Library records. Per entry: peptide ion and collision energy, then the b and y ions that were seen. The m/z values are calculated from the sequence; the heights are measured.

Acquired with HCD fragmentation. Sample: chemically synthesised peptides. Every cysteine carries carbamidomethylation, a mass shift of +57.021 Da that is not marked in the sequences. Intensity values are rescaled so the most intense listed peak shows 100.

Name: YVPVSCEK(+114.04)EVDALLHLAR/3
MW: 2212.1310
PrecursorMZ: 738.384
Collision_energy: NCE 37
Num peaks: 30
175.119 28 y1
246.156 26 y2
248.653 18 y4(2+)
263.139 19 b2
305.195 9 y5(2+)
359.240 45 y3
360.192 2 b3
361.737 2 y6(2+)
397.256 8 y7(2+)
454.769 3 y8(2+)
496.299 100 y4
504.303 3 y9(2+)
568.825 2 y10(2+)
609.383 78 y5
689.894 10 y11(2+)
722.467 37 y6
754.415 4 y12(2+)
793.504 69 y7
834.430 8 y13(2+)
877.946 21 y14(2+)
908.531 89 y8
927.481 2 y15(2+)
927.956 5 b15(2+)
976.007 10 y16(2+)
1007.600 58 y9
1136.642 56 y10
1378.780 20 y11
1507.823 6 y12
1667.853 3 y13
1754.885 5 y14

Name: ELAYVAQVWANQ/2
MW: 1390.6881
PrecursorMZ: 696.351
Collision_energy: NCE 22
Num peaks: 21
147.076 55 y1
243.134 16 b2
261.119 79 y2
314.171 22 b3
332.156 47 y3
477.234 29 b4
518.236 90 y4
576.303 49 b5
617.304 40 y5
647.340 25 b6
745.363 19 y6
775.398 42 b7
816.400 53 y7
874.467 100 b8
915.468 22 y8
1060.546 44 b9
1078.532 15 y9
1131.583 35 b10
1149.569 6 y10
1245.626 16 b11
1262.653 2 y11

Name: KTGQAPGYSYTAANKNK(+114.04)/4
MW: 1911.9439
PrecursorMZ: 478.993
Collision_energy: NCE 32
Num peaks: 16
208.119 13 b4(2+)
261.156 28 y1
375.199 30 y2
415.230 33 b4
430.733 15 y7(2+)
445.722 15 b9(2+)
486.267 100 b5
503.294 35 y3
512.265 13 y8(2+)
617.337 67 y4
640.341 100 b7
688.374 78 y5
759.411 59 y6
803.405 43 b8
860.458 54 y7
890.437 28 b9

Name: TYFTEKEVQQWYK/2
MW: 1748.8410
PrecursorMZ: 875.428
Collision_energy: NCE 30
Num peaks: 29
147.113 24 y1
265.118 76 b2
310.176 56 y2
412.187 24 b3
496.255 32 y3
513.234 12 b4
554.793 8 y8(2+)
563.774 4 b9(2+)
619.314 8 y9(2+)
624.314 16 y4
627.804 8 b10(2+)
642.277 4 b5
669.838 28 y10(2+)
720.843 8 b11(2+)
743.372 100 y11(2+)
752.373 24 y5
770.372 4 b6
824.904 16 y12(2+)
851.441 28 y6
899.415 16 b7
980.484 52 y7
998.483 20 b8
1108.579 48 y8
1126.542 12 b9
1237.621 32 y9
1254.600 20 b10
1338.669 40 y10
1440.679 4 b11
1485.737 24 y11

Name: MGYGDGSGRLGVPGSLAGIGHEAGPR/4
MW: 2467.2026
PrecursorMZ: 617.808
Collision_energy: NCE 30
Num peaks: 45
175.119 8 y1
189.069 35 b2
272.172 2 y2
329.193 8 y3
333.670 16 y6(2+)
352.133 14 b3
362.180 20 y7(2+)
400.230 25 y4
409.154 4 b4
418.722 11 y8(2+)
440.234 55 y14(3+)
447.233 24 y9(2+)
482.752 30 y10(2+)
524.181 6 b5
526.235 6 b11(2+)
529.273 22 y5
539.294 9 y11(2+)
575.769 4 b12(2+)
582.810 12 y12(2+)
600.999 1 y19(3+)
611.320 16 y13(2+)
630.010 5 y20(3+)
649.017 41 y21(3+)
659.847 85 y14(2+)
666.332 25 y6
687.359 32 y22(3+)
696.322 2 b15(2+)
706.366 100 y23(3+)
709.381 5 y15(2+)
723.353 92 y7
737.892 3 y16(2+)
760.721 45 y24(3+)
779.728 96 y25(3+)
836.437 14 y8
893.459 64 y9
900.995 2 y19(2+)
964.496 38 y10
973.022 4 y21(2+)
1030.535 2 y22(2+)
1051.463 5 b11
1059.046 9 y23(2+)
1077.580 2 y11
1150.531 14 b12
1221.633 4 y13
1318.686 4 y14

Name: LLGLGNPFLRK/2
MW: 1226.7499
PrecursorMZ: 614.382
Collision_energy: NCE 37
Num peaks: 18
147.113 2 y1
227.175 36 b2
284.197 48 b3
303.214 7 y2
330.713 7 y5(2+)
387.735 3 y6(2+)
416.245 4 y7(2+)
416.298 4 y3
472.787 5 y8(2+)
501.298 10 y9(2+)
557.840 7 y10(2+)
563.366 5 y4
660.419 67 y5
774.462 15 y6
831.484 68 y7
944.568 12 y8
1001.589 100 y9
1114.673 10 y10

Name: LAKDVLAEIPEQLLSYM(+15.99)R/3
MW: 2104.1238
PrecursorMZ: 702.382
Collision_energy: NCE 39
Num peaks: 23
175.119 51 y1
185.128 22 b2
313.223 12 b3
322.154 8 y2
356.224 4 b7(2+)
420.745 6 b8(2+)
428.250 53 b4
485.218 27 y3
527.319 61 b5
528.263 14 y8(2+)
572.250 98 y4
576.790 10 y9(2+)
633.332 2 y10(2+)
640.403 47 b6
685.334 100 y5
711.440 45 b7
798.418 43 y6
840.483 92 b8
926.476 41 y7
953.567 35 b9
1055.519 24 y8
1152.572 39 y9
1307.721 2 b12

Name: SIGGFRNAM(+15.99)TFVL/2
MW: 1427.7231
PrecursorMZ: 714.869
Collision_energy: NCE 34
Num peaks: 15
132.102 31 y1
201.123 100 b2
231.170 51 y2
258.145 10 b3
462.235 20 b5
475.729 13 b9(2+)
526.253 16 b10(2+)
618.336 17 b6
732.379 7 b7
803.416 64 b8
950.451 39 b9
1051.499 45 b10
1171.593 16 y10
1198.567 45 b11
1228.614 21 y11

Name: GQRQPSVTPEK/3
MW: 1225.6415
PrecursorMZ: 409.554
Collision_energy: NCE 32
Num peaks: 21
147.113 21 y1
171.598 2 b3(2+)
186.087 6 b2
187.108 6 y3(2+)
235.627 4 b4(2+)
237.632 3 y4(2+)
276.155 12 y2
284.154 6 b5(2+)
327.670 8 b6(2+)
342.188 23 b3
373.208 100 y3
379.208 7 y7(2+)
470.247 34 b4
474.256 38 y4
521.288 6 y9(2+)
573.324 9 y5
654.332 9 b6
660.356 12 y6
753.400 4 b7
757.409 4 y7
854.448 1 b8